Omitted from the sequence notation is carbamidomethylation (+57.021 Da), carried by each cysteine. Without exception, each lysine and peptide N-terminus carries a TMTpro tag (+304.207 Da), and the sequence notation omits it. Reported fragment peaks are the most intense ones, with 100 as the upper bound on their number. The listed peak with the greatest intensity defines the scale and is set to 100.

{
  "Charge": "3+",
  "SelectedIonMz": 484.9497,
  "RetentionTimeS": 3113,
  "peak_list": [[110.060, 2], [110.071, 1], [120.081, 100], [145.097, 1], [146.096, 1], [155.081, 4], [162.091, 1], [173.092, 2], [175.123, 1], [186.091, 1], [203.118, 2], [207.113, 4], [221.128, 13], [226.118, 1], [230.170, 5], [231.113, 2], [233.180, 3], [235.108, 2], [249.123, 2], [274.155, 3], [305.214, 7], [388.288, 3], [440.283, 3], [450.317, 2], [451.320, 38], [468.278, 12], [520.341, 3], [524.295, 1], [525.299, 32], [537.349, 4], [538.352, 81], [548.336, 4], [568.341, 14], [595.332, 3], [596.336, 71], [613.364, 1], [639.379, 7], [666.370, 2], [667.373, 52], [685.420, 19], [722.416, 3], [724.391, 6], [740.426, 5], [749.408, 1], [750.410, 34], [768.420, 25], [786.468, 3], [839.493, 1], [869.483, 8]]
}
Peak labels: {"F immonium": 120.08, "internal AT-CO": 145.10, "internal AT-H2O": 155.08, "internal AT": 173.09, "internal FS-CO": 207.11, "internal TF-CO": 221.13, "internal TF-H2O": 231.11, "internal FS": 235.11, "internal TF": 249.12, "cleaved tag": 305.21, "a1": 440.28, "y1": 451.32, "b1": 468.28, "y2-H2O": 520.34, "b2": 525.30, "y2": 538.35, "a3": 568.34, "b3": 596.34, "a4": 639.38, "b4": 667.37, "y3": 685.42, "a5": 740.43, "b5-H2O": 750.41, "b5": 768.42, "y4": 786.47, "y5-H2O": 839.49}
Putative IDs:
#1 YGAATFSK	99%
Elemental formula: C55[13C]14H107N11[15N]4O18
Calculated mass: 1451.8270 Da
Precursor error: +0.2 ppm
Bonds covered: 7 of 7
Order taken from the database: none

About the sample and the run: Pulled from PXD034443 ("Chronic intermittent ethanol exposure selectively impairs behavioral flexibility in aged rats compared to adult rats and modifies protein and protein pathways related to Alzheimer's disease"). Species of origin: Rattus norvegicus. Recorded for this sample: material: hippocampus; time: young adult (8 weeks old at start); tmt mix: ethanol gavage and water gavage rats; fraction: 13. Protease for the digest: trypsin. MS/MS acquired on Q Exactive HF.